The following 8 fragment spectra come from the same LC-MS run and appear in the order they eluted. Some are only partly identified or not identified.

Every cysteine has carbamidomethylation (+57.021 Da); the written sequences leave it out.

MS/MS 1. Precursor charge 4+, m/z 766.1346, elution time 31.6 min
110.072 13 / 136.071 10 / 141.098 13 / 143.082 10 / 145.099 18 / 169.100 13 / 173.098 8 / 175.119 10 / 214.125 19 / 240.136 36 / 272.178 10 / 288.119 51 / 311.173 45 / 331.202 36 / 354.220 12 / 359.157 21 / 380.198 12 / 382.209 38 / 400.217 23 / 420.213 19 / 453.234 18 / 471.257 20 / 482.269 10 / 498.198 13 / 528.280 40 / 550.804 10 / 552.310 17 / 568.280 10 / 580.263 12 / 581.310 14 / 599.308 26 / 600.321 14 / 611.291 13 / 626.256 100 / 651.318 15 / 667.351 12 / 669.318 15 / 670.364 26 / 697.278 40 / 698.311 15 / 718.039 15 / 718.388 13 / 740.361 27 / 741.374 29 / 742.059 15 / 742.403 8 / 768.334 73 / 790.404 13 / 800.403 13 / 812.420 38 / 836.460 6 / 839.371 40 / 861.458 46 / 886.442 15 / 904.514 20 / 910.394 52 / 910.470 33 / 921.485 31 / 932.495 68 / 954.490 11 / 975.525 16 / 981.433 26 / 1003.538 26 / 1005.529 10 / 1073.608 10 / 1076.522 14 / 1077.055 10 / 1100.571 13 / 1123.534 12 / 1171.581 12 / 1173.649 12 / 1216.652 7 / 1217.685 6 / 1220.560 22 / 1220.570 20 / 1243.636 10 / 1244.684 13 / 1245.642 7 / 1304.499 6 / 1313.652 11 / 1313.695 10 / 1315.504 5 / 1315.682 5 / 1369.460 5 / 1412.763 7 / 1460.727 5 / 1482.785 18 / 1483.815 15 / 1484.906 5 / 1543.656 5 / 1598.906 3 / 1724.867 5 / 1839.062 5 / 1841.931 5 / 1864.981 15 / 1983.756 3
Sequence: TADAPAAAAVAPPAREPAAAAPAAAAAAAGAS[Phospho]PSK [very strong]
Formula: C128H210N39O46P
Calculated monoisotopic mass: 3060.5030 Da
Error: +2.1 ppm
Intensity explained: 55%
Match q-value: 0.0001
Measured neutral mass: 3060.509 Da
Matched peaks: y6 626.256; y8 768.334; y10 910.394; b3 288.119; APAA internal 311.173; y9 839.371; y7 697.278; y6-H3PO4 528.280; PAAAA internal 382.209; y10-H3PO4 812.420; APA internal 240.136; y3 331.202; b11 910.470; b21++ 921.485; b9 740.361; y7-H3PO4 599.308; y11 981.433; y8-H3PO4 670.364; y4-H3PO4 400.217; b4 359.157; y5-H3PO4 471.257; y14 1220.570; a2 145.099; b8-H2O 651.318; b8 669.318; y24++ 1076.522; y4 498.198; b7-H2O 580.263; y13 1123.534; y12-H3PO4 954.490; b15-H2O 1313.695; AA internal 143.082; b23++ 1005.529; b16 1460.727; b21 1841.931

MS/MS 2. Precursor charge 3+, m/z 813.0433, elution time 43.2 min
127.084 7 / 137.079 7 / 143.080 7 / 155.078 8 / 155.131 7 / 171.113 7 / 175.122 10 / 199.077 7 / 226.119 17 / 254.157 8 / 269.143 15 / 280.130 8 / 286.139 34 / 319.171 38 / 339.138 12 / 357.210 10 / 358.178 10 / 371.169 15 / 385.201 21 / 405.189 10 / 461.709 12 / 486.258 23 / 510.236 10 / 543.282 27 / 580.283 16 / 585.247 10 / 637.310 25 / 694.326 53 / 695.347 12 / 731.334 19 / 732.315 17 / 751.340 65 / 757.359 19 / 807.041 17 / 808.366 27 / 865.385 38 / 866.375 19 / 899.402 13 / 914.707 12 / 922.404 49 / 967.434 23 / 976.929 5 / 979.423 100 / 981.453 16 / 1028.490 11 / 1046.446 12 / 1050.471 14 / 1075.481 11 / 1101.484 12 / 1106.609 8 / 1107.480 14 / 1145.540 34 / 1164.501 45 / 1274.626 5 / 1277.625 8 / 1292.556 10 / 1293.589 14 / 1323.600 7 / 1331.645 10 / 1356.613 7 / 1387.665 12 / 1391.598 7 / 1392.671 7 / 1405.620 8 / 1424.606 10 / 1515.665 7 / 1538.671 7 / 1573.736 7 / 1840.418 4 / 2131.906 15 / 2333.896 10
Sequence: AVDVTGPDGSFVQGGAGGGGGGGGGFGSR [very strong]
Formula: C101H153N33O38
Calculated monoisotopic mass: 2436.1054 Da
Error: +1.1 ppm
Intensity explained: 61%
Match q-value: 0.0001
Measured neutral mass: 2436.108 Da
Matched peaks: y13 979.423; y9 751.340; y8 694.326; y12 922.404; y16 1164.501; y3 319.171; y11 865.385; b3 286.139; b12 1145.540; y10 808.366; b6 543.282; y7 637.310; b5 486.258; y24-H2O++ 967.434; b4 385.201; precursor-H2O+++ 807.041; y6 580.283; y14 1050.471; y15 1107.480; b10 899.402; b15 1387.665; y12++ 461.709; y1 175.122; a4 357.210; y17 1292.556; b2 171.113

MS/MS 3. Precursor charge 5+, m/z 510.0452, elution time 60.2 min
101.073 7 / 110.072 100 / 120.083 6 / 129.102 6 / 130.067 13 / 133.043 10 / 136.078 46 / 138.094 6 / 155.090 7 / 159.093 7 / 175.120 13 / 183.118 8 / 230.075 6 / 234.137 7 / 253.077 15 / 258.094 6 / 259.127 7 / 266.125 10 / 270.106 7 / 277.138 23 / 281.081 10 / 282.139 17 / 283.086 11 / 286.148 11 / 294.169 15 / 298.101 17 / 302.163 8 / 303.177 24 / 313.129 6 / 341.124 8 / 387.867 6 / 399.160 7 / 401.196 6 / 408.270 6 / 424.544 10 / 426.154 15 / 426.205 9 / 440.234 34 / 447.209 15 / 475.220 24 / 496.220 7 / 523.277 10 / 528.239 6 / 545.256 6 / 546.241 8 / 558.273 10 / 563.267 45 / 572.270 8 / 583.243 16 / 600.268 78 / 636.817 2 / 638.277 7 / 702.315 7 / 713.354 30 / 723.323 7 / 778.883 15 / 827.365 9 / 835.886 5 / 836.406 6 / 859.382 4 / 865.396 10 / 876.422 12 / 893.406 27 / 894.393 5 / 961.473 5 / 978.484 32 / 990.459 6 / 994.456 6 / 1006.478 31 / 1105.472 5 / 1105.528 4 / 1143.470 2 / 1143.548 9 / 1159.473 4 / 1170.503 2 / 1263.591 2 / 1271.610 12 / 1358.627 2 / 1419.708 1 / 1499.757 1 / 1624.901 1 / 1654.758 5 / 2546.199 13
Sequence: HRGPDWSGLHQVADNYLCHQR [very strong]
Formula: C109H160N38O32S
Calculated monoisotopic mass: 2545.1782 Da
Error: +4.5 ppm
Intensity explained: 67%
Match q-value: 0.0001
Measured neutral mass: 2545.190 Da
Matched peaks: immonium H 110.072; y4 600.268; immonium Y 136.078; b5 563.267; y3 440.234; b9 1006.478; y5 713.354; b8 893.406; y2 303.177; b2-NH3 277.138; b5++ 282.139; y4-NH3 583.243; b2 294.169; CHQ internal 426.154; b8++ 447.209; b14++ 778.883; precursor 2546.199; y1 175.120; y6 876.422; b11 1271.610; y2-NH3 286.148; immonium C(cam) 133.043; HQ internal 266.125; b11+++ 424.544; b15-NH3++ 827.365; b10 1143.548; b5-NH3 546.241; b10++ 572.270; immonium Q 101.073; immonium W 159.093; y11++ 702.315; b5-H2O 545.256; y7 990.459; y8 1105.472; b15++ 835.886; y6-NH3 859.382; y9-NH3 1159.473

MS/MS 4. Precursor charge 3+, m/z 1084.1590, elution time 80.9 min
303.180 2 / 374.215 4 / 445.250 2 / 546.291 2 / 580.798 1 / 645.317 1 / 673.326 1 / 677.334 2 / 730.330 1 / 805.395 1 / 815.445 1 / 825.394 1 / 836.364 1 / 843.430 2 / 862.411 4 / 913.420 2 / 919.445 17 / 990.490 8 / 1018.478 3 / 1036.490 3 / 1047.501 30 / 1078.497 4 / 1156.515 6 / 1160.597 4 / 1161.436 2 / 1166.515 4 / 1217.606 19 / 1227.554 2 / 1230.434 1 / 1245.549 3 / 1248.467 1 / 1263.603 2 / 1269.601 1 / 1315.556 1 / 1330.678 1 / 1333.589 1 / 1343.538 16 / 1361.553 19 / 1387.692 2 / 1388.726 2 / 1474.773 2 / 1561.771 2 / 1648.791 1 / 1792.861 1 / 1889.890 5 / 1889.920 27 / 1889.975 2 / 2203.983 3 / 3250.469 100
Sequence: ASS[Phospho]PPHGDAGGFSIPGSSSSGLGLGAGGQMTAAQR [moderate]; AS[Phospho]SPPHGDAGGFSIPGSSSSGLGLGAGGQMTAAQR [very weak]
These differ only in where the modification sits.
Measured neutral mass: 3249.455 Da
Matched peaks for the first candidate: precursor 3250.469; y11 1047.501; y21 1889.920; b14 1361.553; y13 1217.606; y9 919.445; b14-H2O 1343.538; y10 990.490; y3 374.215; b26++ 1166.515; y12 1160.597; y8 862.411; precursor-NH3+++ 1078.497; b24 2203.983; y5 546.291; y15 1387.692; y17 1561.771; y4 445.250; y2 303.180; b12 1161.436; y6 677.334; b13 1248.467; b13-H2O 1230.434; y18 1648.791; y14 1330.678; y20 1792.861; y7 805.395; y12++ 580.798

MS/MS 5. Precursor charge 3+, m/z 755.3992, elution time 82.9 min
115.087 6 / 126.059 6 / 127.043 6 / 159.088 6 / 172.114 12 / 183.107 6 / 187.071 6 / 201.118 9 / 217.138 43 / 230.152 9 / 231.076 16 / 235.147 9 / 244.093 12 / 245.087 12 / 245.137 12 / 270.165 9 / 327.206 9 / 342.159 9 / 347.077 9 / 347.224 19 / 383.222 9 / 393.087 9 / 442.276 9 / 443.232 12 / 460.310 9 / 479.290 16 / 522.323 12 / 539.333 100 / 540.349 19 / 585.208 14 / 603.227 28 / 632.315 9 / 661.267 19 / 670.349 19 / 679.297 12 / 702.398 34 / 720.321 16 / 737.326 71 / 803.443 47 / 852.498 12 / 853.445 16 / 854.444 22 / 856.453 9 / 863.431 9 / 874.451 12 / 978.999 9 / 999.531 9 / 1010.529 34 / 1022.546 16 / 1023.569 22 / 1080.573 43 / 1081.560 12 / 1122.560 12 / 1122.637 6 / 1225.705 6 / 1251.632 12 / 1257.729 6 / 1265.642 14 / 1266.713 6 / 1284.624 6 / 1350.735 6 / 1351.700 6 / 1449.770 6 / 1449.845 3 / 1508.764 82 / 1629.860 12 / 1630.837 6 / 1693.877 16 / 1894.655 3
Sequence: MIPTKPM[Oxidation]VVETFATYPPLGR [strong]
Formula: C104H166N24O28S2
Calculated monoisotopic mass: 2263.1745 Da
Error: +0.6 ppm
Intensity explained: 34%
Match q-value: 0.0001
Measured neutral mass: 2263.176 Da
Matched peaks: y5 539.333; y7 803.443; a2 217.138; y18++ 1010.529; y6 702.398; b15-H2O++ 854.444; y15 1693.877; b2 245.137; b4 443.232; y11 1251.632; y15-CH4SO 1629.860; y5++ 270.165; y4 442.276; y8-H2O 856.453; b15++ 863.431; y13 1449.770

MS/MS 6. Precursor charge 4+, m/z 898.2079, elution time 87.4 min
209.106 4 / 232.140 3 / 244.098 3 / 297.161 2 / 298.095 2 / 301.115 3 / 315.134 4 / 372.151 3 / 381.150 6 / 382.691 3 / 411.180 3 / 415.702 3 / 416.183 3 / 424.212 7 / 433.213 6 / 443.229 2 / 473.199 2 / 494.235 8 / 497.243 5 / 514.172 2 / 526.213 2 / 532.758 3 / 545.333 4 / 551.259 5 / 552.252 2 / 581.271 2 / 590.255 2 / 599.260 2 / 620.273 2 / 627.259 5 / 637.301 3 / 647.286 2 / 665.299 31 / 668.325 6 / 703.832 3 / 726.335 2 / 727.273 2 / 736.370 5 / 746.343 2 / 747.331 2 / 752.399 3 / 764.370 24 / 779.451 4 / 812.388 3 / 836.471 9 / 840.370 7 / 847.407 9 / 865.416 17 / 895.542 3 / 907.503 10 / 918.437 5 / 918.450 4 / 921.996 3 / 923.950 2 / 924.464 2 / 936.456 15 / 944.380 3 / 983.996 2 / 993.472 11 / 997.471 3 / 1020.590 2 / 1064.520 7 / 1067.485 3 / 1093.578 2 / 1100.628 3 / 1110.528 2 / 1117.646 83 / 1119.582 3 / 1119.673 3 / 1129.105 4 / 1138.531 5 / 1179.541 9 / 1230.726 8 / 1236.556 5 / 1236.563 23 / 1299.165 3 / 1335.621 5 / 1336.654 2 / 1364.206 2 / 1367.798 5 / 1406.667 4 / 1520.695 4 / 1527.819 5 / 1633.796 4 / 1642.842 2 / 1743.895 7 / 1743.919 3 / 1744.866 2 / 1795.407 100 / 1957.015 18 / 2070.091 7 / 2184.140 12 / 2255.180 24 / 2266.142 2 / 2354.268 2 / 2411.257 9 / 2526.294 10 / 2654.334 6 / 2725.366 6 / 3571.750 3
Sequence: HAGDLGNVTAGADGVANINVTDCHIPLAGPHSIIGR [very strong]
Formula: C152H245N49O50S
Calculated monoisotopic mass: 3588.7856 Da
Error: +4.7 ppm
Intensity explained: 85%
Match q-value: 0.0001
Measured neutral mass: 3588.802 Da
Matched peaks: precursor++ 1795.407; y11 1117.646; b7 665.299; y21 2255.180; b8 764.370; b14 1236.563; y18 1957.015; b9 865.416; b10 936.456; y20 2184.140; b11 993.472; y24 2526.294; y9 907.503; b13 1179.541; y23 2411.257; b9-H2O 847.407; y8 836.471; b5 494.235; y12 1230.726; y19 2070.091; b9-H2O++ 424.212; b12 1064.520; y16 1743.895; y26 2654.334; b4 381.150; b15++ 668.325; y27 2725.366; b9++ 433.213; b15 1335.621; y14 1527.819; b11++ 497.243; a8 736.370; b10-H2O 918.437; y13 1367.798; b6 551.259; y7 779.451; b2 209.106; b16 1406.667; b17 1520.695; b18 1633.796; y5 545.333; y21+++ 752.399; y21-NH3++ 1119.582; b16++ 703.832; y2 232.140; GADG internal 301.115; y11-NH3 1100.628; CHI internal 411.180; b8++ 382.691; b12++ 532.758; a7 637.301; y17++ 921.996; y25++ 1299.165; b8-NH3 747.331; b7-H2O 647.286; TDCH internal 514.172; y15 1642.842; y22 2354.268; b20++ 923.950; b13-H2O++ 581.271; y10 1020.590; CH internal 298.095

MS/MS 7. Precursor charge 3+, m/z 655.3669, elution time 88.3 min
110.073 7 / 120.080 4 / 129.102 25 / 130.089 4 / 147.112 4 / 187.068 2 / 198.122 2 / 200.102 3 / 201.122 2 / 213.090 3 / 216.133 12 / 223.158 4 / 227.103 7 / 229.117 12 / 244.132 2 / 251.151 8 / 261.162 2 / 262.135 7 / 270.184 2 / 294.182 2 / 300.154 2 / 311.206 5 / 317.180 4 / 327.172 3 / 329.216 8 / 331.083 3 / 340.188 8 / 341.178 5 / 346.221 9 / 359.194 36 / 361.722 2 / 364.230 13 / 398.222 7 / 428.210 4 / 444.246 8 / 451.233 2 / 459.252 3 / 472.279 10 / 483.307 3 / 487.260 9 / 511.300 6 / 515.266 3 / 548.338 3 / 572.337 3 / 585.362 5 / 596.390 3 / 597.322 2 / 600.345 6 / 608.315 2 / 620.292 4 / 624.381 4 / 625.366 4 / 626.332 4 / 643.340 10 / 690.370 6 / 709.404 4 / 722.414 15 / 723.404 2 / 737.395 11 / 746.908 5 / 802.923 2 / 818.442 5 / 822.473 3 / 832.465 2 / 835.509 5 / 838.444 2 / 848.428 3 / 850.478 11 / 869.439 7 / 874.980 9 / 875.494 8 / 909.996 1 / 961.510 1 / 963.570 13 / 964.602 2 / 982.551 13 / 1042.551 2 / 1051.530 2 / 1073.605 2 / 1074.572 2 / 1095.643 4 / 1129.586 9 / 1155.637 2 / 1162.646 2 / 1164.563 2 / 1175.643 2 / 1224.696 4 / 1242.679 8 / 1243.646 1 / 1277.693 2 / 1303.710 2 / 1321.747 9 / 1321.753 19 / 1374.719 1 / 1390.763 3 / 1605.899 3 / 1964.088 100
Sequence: SKLDAQPELFIHIIPDK [very strong]
Formula: C91H146N22O26
Calculated monoisotopic mass: 1963.0779 Da
Error: +0.5 ppm
Intensity explained: 63%
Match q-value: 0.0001
Measured neutral mass: 1963.079 Da
Matched peaks: precursor 1964.088; y3 359.194; y1-H2O 129.102; y11 1321.753; y6 722.414; precursor++ 982.551; b2 216.133; PELFIH internal 737.395; b6 643.340; y4 472.279; b10 1129.586; y15++ 874.980; PEL internal 340.188; b3 329.216; b4 444.246; b11 1242.679; b8 869.439; y2 262.135; immonium H 110.073; LFIH internal 511.300; b12++ 690.370; y7 835.509; b3-H2O 311.206; y5 585.362; y3-H2O 341.178; b13++ 746.908; y14++ 818.442; y1 147.112; immonium F 120.080; y9 1095.643; y1-NH3 130.089; y10 1224.696; b14 1605.899; y9++ 548.338; y2-H2O 244.132; LDA internal 300.154; b2-H2O 198.122

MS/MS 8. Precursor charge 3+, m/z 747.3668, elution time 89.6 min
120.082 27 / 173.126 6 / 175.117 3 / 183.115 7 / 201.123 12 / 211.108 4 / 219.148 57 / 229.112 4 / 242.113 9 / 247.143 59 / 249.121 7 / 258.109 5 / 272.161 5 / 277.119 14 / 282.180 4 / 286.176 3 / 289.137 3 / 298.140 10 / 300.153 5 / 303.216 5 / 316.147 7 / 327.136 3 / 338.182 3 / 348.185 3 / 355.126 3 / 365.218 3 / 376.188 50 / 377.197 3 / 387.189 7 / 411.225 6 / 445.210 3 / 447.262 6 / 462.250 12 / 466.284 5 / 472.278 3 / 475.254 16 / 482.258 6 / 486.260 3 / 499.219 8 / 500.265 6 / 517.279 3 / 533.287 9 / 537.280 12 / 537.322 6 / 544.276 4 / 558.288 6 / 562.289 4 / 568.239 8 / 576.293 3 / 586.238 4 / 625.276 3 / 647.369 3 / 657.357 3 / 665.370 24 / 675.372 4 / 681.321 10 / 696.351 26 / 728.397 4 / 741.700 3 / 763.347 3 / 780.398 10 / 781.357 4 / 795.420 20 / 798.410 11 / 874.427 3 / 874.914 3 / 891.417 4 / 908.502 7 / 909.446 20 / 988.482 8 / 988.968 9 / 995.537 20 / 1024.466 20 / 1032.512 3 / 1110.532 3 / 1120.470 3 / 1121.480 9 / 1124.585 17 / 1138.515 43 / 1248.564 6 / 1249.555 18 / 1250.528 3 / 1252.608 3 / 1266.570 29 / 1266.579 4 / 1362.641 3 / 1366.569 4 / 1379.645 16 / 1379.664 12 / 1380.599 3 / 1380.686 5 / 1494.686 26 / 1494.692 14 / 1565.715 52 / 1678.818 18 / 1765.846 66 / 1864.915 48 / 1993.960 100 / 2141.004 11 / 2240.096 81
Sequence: VFEVSLADLQNDEDQAYRK [very strong]
Formula: C97H150N26O35
Calculated monoisotopic mass: 2239.0757 Da
Error: +1.3 ppm
Intensity explained: 73%
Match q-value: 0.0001
Measured neutral mass: 2239.079 Da
Matched peaks: y17 1993.960; precursor 2240.096; y15 1765.846; b2 247.143; a2 219.148; y13 1565.715; b3 376.188; y16 1864.915; y9 1138.515; y10 1266.570; immonium F 120.082; y12 1494.686; y5 665.370; y7 909.446; y8 1024.466; y14 1678.818; y10-NH3 1249.555; b4 475.254; FE internal 277.119; SL internal 201.123; y11 1379.664; y18 2141.004; y6 780.398; y11-H2O++ 681.321; y9-NH3 1121.480; y17-NH3++ 988.968; y17-H2O++ 988.482; SLAD internal 387.189; SL-H2O internal 183.115; a4 447.262; y4 537.322; y10-H2O 1248.564; SLA internal 272.161; y3 466.284; y2 303.216; b5 562.289; b6 675.372; b7-H2O 728.397; y7-H2O 891.417; b5-H2O 544.276; b6-H2O 657.357; y15-H2O++ 874.427; y15-NH3++ 874.914; y11-NH3 1362.641; precursor-NH3+++ 741.700; y10-NH3++ 625.276

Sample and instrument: Embryos from imbibed half-grains were extracted in 8 M urea, digested with Lys-C and trypsin, and SDB-XC desalted. Phosphopeptides were enriched by HAMMOC titania tips and analysed by LC-MS/MS on a TripleTOF 5600. Experimental condition: organism: Hordeum vulgare; strain: Golden Promise; material: embryo; extract: phosphopeptide enrichment (HAMMOC, titania). Digestion: trypsin. These spectra were measured on TripleTOF 5600.